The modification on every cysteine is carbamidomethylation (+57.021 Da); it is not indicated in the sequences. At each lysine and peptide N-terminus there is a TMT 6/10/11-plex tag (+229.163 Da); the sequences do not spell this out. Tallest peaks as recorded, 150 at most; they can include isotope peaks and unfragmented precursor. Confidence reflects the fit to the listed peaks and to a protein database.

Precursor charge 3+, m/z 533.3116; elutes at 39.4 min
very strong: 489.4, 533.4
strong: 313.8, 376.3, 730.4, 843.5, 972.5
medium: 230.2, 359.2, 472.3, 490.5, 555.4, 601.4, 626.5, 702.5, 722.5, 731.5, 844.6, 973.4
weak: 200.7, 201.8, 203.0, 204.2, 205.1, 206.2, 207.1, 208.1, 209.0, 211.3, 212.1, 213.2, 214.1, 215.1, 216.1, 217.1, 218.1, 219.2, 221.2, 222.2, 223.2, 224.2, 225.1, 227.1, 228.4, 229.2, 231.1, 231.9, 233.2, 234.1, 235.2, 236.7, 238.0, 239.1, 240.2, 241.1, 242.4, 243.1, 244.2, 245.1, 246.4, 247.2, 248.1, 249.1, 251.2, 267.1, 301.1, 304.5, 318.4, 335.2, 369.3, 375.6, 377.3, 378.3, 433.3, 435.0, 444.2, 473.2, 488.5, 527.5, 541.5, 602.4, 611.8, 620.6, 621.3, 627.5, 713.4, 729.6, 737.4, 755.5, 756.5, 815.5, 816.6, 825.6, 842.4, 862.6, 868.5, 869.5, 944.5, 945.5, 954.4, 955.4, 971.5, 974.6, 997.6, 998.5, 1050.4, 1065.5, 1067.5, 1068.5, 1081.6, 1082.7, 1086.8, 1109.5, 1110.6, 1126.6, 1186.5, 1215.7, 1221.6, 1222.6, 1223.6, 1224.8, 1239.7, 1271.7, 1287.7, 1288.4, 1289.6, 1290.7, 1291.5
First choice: ELEELEHLK
Conf.: very strong, 99%
Modified residues: only the fixed ones | Chemical formula: C66[13C]8H122N14[15N]2O22 | Theoretical neutral mass: 1596.9129 Da | Precursor mass error: +0.1 ppm | Share of listed intensity explained: 67% | Backbone bonds with an ion: 8 of 8 | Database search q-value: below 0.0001 | Protein match: Carboxypeptidase A1 (Cpa1, Q7TPZ8) | Protein's organism: Mus musculus | Order taken from the database: none
Annotation: 489.4 y2 | 730.4 b4 | 376.3 y1 | 972.5 b6 | 313.8 y3²⁺ | 843.5 b5 | 626.5 y3 | 601.4 b3 | 555.4 b7²⁺ | 973.4 b6 iso1 | 731.5 b4 iso1 | 490.5 y2 iso1 | 359.2 b1 | 472.3 b2 | 844.6 b5 iso1 | 377.3 y1 iso1 | 755.5 y4 | 527.5 precursor-H2O³⁺ | 944.5 a6 | 369.3 y4-H2O²⁺ | 602.4 b3 iso1 | 627.5 y3 iso1 | 473.2 b2 iso1 | 435.0 y5²⁺ | 756.5 y4 iso1 | 868.5 y5 | 954.4 b6-H2O | 620.6 y8²⁺ | 955.4 b6-H2O iso1 | 869.5 y5 iso1

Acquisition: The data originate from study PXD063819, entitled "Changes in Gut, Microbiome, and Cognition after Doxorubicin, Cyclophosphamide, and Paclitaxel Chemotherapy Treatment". The sample derives from Mus musculus. Mice were treated with chemotherapy (doxorubicin, cyclophosphamide and paclitaxel) to relate intestinal inflammation, gut microbiome changes and cognitive changes. Proteins were quantified in one TMT multiplex combining treated and control samples, split into basic-pH super-fractions. The enzyme used for digestion was trypsin. Spectrometer: Orbitrap Eclipse. The fragment scans are low resolution (about ±0.5 m/z).